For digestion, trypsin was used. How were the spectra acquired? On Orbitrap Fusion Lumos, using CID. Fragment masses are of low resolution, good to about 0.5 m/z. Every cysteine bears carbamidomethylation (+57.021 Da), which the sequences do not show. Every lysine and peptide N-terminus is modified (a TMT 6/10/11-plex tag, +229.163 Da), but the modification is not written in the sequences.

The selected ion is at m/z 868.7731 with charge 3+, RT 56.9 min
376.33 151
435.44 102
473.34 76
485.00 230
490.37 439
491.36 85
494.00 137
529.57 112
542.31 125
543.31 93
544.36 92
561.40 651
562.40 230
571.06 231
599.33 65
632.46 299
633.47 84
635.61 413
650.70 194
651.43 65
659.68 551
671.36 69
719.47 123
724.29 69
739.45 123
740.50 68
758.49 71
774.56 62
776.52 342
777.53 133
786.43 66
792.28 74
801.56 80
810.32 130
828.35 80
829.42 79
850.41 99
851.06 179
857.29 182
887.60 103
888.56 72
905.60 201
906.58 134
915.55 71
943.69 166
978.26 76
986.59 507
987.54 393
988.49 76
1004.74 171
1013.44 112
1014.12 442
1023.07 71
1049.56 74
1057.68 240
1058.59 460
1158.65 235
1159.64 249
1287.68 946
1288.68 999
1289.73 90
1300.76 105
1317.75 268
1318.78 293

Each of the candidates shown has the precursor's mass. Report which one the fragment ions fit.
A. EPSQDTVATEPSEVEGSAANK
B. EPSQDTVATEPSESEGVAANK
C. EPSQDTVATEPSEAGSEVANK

The answer is A. Number of matched b and y ions: 21 for A, 18 for B and 17 for C.

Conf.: very strong, 99%
Matched peaks: y_1 (376.33), y_2-NH3 (473.34), y_2 (490.37), y_2 isotope (491.36), b_7^2+ or y_8-H2O^2+ (494.00), y_3 (561.40), y_3 isotope (562.40), y_4 (632.46), y_4 isotope (633.47), b_10-H2O^2+ (635.61), y_11^2+ (659.68), b_4 (671.36), y_5 (719.47), y_13^2+ (774.56), y_6 (776.52), y_6 isotope (777.53), b_5 (786.43), y_14^2+ (810.32), b_14^2+ or y_15-H2O^2+ (850.41), b_6 or y_7-H2O (887.60), y_7 (905.60), y_7 isotope (906.58), b_16^2+ (943.69), b_17-H2O^2+ (978.26), b_7 (986.59), b_7 isotope (987.54), y_8 (1004.74), b_8 (1057.68), b_9 (1158.65), b_10 (1287.68), y_11-NH3 (1300.76), y_11 (1317.75)